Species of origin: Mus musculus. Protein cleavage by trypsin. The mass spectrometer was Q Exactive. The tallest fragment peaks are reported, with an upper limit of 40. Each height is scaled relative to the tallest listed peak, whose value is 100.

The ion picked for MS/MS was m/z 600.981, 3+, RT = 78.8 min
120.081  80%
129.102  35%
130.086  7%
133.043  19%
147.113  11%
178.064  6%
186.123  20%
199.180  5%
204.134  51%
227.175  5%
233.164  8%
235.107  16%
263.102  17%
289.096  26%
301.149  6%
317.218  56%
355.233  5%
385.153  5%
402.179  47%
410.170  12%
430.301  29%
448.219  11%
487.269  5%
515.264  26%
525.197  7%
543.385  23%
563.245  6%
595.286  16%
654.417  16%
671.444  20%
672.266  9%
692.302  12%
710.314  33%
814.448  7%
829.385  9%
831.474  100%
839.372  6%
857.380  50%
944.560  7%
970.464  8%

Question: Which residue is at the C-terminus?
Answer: K, that is, lysine.

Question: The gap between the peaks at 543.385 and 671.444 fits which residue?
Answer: The gap amounts to 128.059; the matching residue is glutamine (Q) at residue mass 128.059.

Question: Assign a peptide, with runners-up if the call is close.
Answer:
#1 GKDFFDFIC(+57.02)QLILGK, probability 0.99

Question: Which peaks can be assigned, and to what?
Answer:
- y1 +K, 147.113
- y2 +G, 204.134
- y3 +L, 317.218
- y4 +I, 430.301
- y5 +L, 543.385
- y6 +Q, 671.444
- y7 +C(+57.02), 831.474
- y8 +I, 944.560
- b2 +GK, 186.123
- b3 +D, 301.149
- b4 +F, 448.219
- b5 +F, 595.286
- b6 +D, 710.314
- b7 +F, 857.380
- b8 +I, 970.464
- y1-H2O, 129.102
- y1-NH3, 130.086
- y6-NH3, 654.417
- y7-NH3, 814.448
- b6-H2O, 692.302
- b7-H2O, 839.372
- a7, 829.385
- internal LI-CO, 199.180
- internal LI, 227.175
- internal DF-CO, 235.107
- internal DF, 263.102
- internal C(+57.02)Q, 289.096
- internal QLI, 355.233
- internal IC(+57.02)Q, 402.179
- internal DFF, 410.170
- internal IC(+57.02)QL, 515.264
- internal DFFD, 525.197
- imm. F, 120.081
- imm. C(cam), 133.043

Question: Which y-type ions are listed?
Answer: y1, y2, y3, y4, y5, y6, y7 and y8.

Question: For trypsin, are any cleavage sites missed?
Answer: Cleavage was missed after K2, for a total of 1.

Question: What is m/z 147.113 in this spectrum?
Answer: Assignment for m/z 147.113: y1, i.e. the last residue (K), charge 1+.

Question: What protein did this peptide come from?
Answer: Fructose-2,6-bisphosphatase TIGAR (Tigar, Q8BZA9), residues 132 to 146.